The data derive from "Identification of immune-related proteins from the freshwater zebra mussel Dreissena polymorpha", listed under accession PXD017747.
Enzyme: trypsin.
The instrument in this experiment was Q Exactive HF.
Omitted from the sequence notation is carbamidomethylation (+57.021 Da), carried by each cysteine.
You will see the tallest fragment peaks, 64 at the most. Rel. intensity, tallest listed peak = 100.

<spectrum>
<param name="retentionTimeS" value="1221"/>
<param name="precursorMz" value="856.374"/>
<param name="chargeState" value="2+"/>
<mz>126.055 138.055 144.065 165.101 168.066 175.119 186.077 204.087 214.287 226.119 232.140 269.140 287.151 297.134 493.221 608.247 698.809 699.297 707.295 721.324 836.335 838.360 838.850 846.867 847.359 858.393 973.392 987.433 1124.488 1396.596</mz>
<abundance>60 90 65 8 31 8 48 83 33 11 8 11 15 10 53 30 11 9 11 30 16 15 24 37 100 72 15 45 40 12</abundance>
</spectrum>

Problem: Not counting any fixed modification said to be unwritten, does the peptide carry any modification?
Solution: No, none.

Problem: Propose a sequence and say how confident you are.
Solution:
1. QWSGEHEHIDCTGR, 90%

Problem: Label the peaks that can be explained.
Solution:
- 175.12: y1
- 232.14: y2
- 493.22: y4
- 608.25: y5
- 721.32: y6
- 858.39: y7
- 987.43: y8
- 1124.49: y9
- 699.30: y12(2+)
- 297.13: b2-18
- 707.30: b6-18
- 836.34: b7-18
- 973.39: b8-18
- 287.15: a2
- 847.36: parent-18(2+)

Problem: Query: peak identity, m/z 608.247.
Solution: m/z 608.247: y5, the last 5 residues (DCTGR), charge 1+.

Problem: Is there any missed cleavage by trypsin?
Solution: Count: 0.

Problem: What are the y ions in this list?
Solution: y1, y2, y4, y5, y6, y7, y8, y9 and y12.

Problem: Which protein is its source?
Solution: Uncharacterized protein (DPMN_154730, A0A9D4FLN7), residues 396 to 409.